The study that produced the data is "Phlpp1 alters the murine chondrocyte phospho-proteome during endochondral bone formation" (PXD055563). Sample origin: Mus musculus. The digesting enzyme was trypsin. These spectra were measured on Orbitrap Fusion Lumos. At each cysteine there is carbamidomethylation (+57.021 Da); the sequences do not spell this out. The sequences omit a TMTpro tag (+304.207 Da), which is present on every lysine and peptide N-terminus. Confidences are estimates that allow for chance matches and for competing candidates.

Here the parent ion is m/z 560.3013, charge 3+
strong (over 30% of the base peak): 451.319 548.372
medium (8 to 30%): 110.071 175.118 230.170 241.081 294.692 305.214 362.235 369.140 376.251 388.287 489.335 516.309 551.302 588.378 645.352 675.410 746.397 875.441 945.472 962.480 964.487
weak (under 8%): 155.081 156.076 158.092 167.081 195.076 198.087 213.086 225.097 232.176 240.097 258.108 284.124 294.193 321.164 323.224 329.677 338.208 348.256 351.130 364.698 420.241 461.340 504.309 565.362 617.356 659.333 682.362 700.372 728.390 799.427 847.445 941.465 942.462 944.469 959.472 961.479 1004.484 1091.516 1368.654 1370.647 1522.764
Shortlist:
1. GPGETEESHK - 99%
Mods: only the fixed ones | Calculated monoisotopic mass: 1677.8819 Da | Intensity explained: 36% | Cleavages seen: 8 of 9 | Protein's organism: Mus musculus | Observed mass: 1677.882 Da | Order taken from the database: P2-G3
Assignments: 110.071 -> imm H, 284.124 -> internal PGE, 294.692 -> y2^2, 305.214 -> tag ion, 338.208 -> y3^2, 362.235 -> b1, 451.319 -> y1, 516.309 -> b3, 588.378 -> y2, 617.356 -> a4, 645.352 -> b4, 659.333 -> y9^2, 675.410 -> y3, 728.390 -> b5-H2O, 746.397 -> b5, 847.445 -> a6, 875.441 -> b6, 1004.484 -> b7, 1091.516 -> b8